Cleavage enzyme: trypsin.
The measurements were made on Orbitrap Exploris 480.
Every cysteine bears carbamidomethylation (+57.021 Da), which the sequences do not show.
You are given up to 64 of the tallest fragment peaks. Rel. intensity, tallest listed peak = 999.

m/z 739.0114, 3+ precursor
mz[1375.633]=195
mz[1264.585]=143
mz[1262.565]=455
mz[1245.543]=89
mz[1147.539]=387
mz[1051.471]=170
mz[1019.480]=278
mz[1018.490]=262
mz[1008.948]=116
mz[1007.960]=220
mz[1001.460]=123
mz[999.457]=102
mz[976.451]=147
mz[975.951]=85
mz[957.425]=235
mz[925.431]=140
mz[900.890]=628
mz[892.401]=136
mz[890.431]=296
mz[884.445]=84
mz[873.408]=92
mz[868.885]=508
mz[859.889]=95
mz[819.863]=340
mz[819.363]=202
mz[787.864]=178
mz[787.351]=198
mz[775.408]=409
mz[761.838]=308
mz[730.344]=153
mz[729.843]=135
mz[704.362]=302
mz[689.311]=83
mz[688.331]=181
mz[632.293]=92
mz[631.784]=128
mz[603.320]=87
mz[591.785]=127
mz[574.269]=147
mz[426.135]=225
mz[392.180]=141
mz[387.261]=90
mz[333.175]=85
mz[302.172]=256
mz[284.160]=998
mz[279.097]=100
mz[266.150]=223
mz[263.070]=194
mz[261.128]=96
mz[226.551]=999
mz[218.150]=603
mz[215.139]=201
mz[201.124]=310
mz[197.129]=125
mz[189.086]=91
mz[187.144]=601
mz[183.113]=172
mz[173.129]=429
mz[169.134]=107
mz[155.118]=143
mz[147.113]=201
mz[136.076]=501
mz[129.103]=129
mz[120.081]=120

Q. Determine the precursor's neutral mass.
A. Using (m/z − 1.00728) × 3, the mass is 2214.012 Da.

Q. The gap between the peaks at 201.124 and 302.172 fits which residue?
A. For a gap of 101.048, the match is threonine (T), with residue mass 101.048.

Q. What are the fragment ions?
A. {"y1-H2O": 129.103, "Imm-Y": 136.076, "y1": 147.113, "a2": 173.129, "b2-H2O": 183.113, "int TL-CO": 187.144, "int ST": 189.086, "int TL-H2O": 197.129, "b2": 201.124, "int TL": 215.139, "y2": 218.150, "int M(ox)L": 261.128, "int DM(ox)": 263.070, "int YD": 279.097, "b3-H2O": 284.160, "b3": 302.172, "y3": 333.175, "int LYD": 392.180, "int YDM(ox)": 426.135, "y10++": 574.269, "y5": 603.320, "y11++": 631.784, "y12++": 688.331, "y6": 704.362, "y13-CH4SO++": 729.843, "y13-CH4SO++ M+1": 730.344, "y13++": 761.838, "y7": 775.408, "y14++": 819.363, "y14++ M+1": 819.863, "y15-CH4SO++": 868.885, "y8-NH3": 873.408, "y8": 890.431, "y15++": 900.890, "y16-CH4SO++": 925.431, "y16++": 957.425, "y17-CH4SO++": 975.951, "y17-CH4SO++ M+1": 976.451, "b17++": 999.457, "y9-NH3": 1001.460, "y17++": 1007.960, "y9": 1018.490, "y18++": 1051.471, "y10": 1147.539, "y11-NH3": 1245.543, "y11": 1262.565, "y12": 1375.633}

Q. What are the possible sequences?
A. ISTLYDM(ox)LDEQDATNRDAK
Conf.: very strong, 99%

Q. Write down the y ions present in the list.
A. y1, y2, y3, y5, y6, y7, y8, y9, y10, y11, y12, y13, y14, y15, y16, y17 and y18.

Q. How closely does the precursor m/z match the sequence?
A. Theoretical m/z = 739.0110, thus error = +0.6 ppm.